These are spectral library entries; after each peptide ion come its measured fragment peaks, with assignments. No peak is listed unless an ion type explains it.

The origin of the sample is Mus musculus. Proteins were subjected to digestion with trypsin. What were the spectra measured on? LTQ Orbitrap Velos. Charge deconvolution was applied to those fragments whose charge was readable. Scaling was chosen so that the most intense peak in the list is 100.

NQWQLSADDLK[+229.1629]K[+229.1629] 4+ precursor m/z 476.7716
- {159.091, 21.4} (imm W)
- {243.108, 57.5} (b2)
- {367.271, 64.7} (y2^2)
- {376.278, 18.8} (y1)
- {423.812, 52.4} (y3^2)
- {429.193, 27.3} (b3)
- {557.251, 48.6} (b4)
- {961.635, 45.5} (y4)
- {1076.676, 86.5} (y5)
- {1147.708, 100.0} (y6)
- {1234.740, 74.7} (y7)
Match confidence: 0.99

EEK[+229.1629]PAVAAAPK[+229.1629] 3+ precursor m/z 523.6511
- {230.170, 19.8} (intact tag)
- {237.169, 25.9} (y2^2)
- {268.167, 11.1} (int PAV)
- {339.205, 6.6} (int PAVA)
- {348.205, 4.1} (b4-H2O^2)
- {376.276, 15.9} (y1)
- {383.719, 3.6} (b5-H2O^2)
- {392.722, 8.2} (b5^2)
- {410.240, 3.6} (int PAVAA)
- {442.261, 14.3} (b6^2)
- {468.785, 3.7} (y8-NH3^2)
- {473.330, 100.0} (y2)
- {477.778, 16.9} (b7^2)
- {513.297, 6.6} (b8^2)
- {544.368, 21.8} (y3)
- {598.349, 7.3} (b3-H2O)
- {615.404, 16.1} (y4)
- {616.350, 21.6} (b3)
- {686.443, 25.2} (y5)
- {756.447, 5.6} (a5)
- {766.432, 5.8} (b5-H2O)
- {784.438, 9.0} (b5)
Match confidence: 0.99

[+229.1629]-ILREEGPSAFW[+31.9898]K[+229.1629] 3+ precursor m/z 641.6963
- {230.171, 4.0} (intact tag)
- {376.276, 1.8} (y1)
- {464.277, 1.1} (b6^2)
- {556.315, 1.1} (b8^2)
- {577.322, 3.4} (y2-NH3)
- {594.348, 2.9} (y2)
- {635.698, 1.6} (precursor-H2O^3)
- {741.413, 4.0} (y3)
- {812.458, 2.6} (y4)
- {853.494, 1.3} (b5-NH3)
- {870.527, 2.6} (b5)
- {899.477, 1.8} (y5)
- {910.521, 1.7} (b6-NH3)
- {1053.551, 2.2} (y7)
- {1182.675, 1.1} (b9)
- {1580.828, 1.1} (y11)
- {1923.077, 100.0} (precursor)
Match confidence: 0.90

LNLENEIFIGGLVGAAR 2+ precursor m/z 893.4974
- {102.055, 5.1} (imm E)
- {120.081, 11.3} (imm F)
- {158.093, 5.3} (y1-NH3)
- {175.119, 29.4} (y1)
- {200.139, 22.4} (a2)
- {211.108, 18.3} (b2-NH3)
- {215.139, 8.3} (int LE-CO)
- {226.081, 8.5} (int EN-H2O)
- {228.134, 100.0} (b2)
- {243.134, 8.6} (int LE)
- {244.093, 21.4} (int EN)
- {246.156, 3.6} (y2)
- {261.160, 4.7} (int IF)
- {313.224, 6.2} (a3)
- {324.192, 3.9} (b3-NH3)
- {339.167, 5.3} (int NLE-H2O)
- {341.219, 17.0} (b3)
- {355.123, 5.6} (int ENE-H2O)
- {357.176, 22.8} (int NLE)
- {373.134, 8.9} (int ENE)
- {374.212, 11.5} (y4)
- {375.202, 7.9} (int FIGG)
- {470.262, 6.5} (b4)
- {473.287, 5.4} (y5)
- {504.245, 3.5} (int NEIF)
- {643.388, 9.6} (y7)
- {700.412, 56.5} (y8)
- {713.348, 4.0} (b6)
- {813.493, 33.8} (y9)
- {960.563, 79.9} (y10)
- {1073.645, 41.9} (y11)
- {1202.692, 14.2} (y12)
- {1316.732, 34.1} (y13)
- {1427.765, 5.1} (y14-H2O)
- {1445.773, 22.9} (y14)
- {1558.874, 4.6} (y15)
Match confidence: 0.99